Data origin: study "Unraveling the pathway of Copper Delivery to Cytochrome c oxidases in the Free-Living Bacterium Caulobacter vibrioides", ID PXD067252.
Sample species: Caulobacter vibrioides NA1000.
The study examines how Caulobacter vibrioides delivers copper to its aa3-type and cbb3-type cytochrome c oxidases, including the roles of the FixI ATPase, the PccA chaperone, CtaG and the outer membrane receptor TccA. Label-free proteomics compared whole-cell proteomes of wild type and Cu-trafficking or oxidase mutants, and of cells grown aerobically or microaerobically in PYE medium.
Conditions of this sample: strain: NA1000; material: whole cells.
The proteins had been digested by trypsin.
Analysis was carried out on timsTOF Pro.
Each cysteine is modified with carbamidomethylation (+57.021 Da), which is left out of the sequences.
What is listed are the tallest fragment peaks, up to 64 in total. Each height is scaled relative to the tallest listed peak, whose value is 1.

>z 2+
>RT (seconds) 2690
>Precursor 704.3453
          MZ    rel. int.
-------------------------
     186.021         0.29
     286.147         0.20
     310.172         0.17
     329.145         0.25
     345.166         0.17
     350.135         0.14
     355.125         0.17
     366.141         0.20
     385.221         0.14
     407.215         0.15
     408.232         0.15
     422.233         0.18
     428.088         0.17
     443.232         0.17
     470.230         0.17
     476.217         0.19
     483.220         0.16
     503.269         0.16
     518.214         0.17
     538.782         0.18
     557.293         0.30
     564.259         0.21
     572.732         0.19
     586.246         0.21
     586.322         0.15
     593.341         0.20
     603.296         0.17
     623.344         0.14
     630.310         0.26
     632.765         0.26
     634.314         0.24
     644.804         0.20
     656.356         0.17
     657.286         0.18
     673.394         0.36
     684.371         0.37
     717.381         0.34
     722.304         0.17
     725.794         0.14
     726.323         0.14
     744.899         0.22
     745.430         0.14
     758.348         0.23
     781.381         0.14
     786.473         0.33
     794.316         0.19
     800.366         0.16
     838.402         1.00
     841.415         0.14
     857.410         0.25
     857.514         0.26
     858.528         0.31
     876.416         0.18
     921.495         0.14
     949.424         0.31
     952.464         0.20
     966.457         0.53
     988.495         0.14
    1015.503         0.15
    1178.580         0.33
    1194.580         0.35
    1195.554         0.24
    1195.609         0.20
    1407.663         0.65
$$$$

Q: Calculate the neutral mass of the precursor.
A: The expression (m/z − 1.00728) × 2 evaluates to 1406.676 Da.

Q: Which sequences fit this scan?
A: NVDLQGFMAAWR
Match probability: 99%

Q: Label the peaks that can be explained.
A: 329.145 is b_3 | 503.269 is y_4 | 634.314 is y_5 | 781.381 is y_6 | 838.402 is y_7 | 949.424 is y_8-NH3 | 966.457 is y_8 | 1194.580 is y_10

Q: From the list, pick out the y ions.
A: y4, y5, y6, y7, y8 and y10.

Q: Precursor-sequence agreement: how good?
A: theoretical_mz=704.3455; error=-0.3 ppm.